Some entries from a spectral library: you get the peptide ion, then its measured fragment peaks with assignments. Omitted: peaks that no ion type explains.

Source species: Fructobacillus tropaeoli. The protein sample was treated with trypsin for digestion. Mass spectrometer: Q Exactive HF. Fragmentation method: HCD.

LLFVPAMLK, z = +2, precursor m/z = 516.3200
- "70.066","53" "imm. P"
- "72.081","78" "imm. V"
- "84.081","39" "imm. K-NH3"
- "86.097","1000" "imm. L/I"
- "120.081","264" "imm. F"
- "129.102","43" "y1-H2O"
- "130.087","22" "y1-NH3"
- "141.102","11" "int(PA-CO)"
- "147.113","49" "y1"
- "169.097","81" "int(PA)"
- "199.180","532" "a2"
- "219.149","80" "int(FV-CO)"
- "227.175","219" "b2"
- "233.165","34" "int(LF-CO)"
- "247.144","27" "int(FV)"
- "260.197","42" "y2"
- "261.160","28" "int(LF)"
- "300.137","133" "int(PAM)"
- "374.243","32" "b3"
- "391.237","57" "y3"
- "413.221","77" "int(PAML)"
- "415.233","15" "int(FVPA)"
- "462.275","18" "y4"
- "559.327","306" "y5"
- "658.395","46" "y6"
- "805.465","36" "y7"
Assignment confidence: 0.99

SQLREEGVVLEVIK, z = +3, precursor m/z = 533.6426
- "60.045","152" "a1"
- "72.081","1000" "imm. V"
- "74.061","44" "y1(2+)"
- "84.045","108" "imm. E-H2O"
- "84.081","79" "imm. K-NH3"
- "86.097","789" "imm. L/I"
- "101.071","52" "imm. Q"
- "102.055","111" "imm. E"
- "129.102","135" "y1-H2O"
- "130.087","65" "y1-NH3"
- "147.113","141" "y1"
- "185.165","142" "int(VL-CO)"
- "199.072","21" "b2-NH3"
- "201.123","50" "int(EV-CO)"
- "213.160","64" "int(VL)"
- "215.139","24" "int(LE-CO)"
- "216.098","109" "b2"
- "229.118","52" "int(EV)"
- "243.134","64" "int(LE)"
- "260.197","86" "y2"
- "329.183","22" "b3"
- "342.202","91" "int(VLE)"
- "359.266","44" "y3"
- "441.272","30" "int(VVLE)"
- "470.301","15" "y4-H2O"
- "488.309","63" "y4"
- "601.393","90" "y5"
- "692.420","16" "y12(2+)"
- "700.456","54" "y6"
- "800.388","29" "b7"
Assignment confidence: 0.99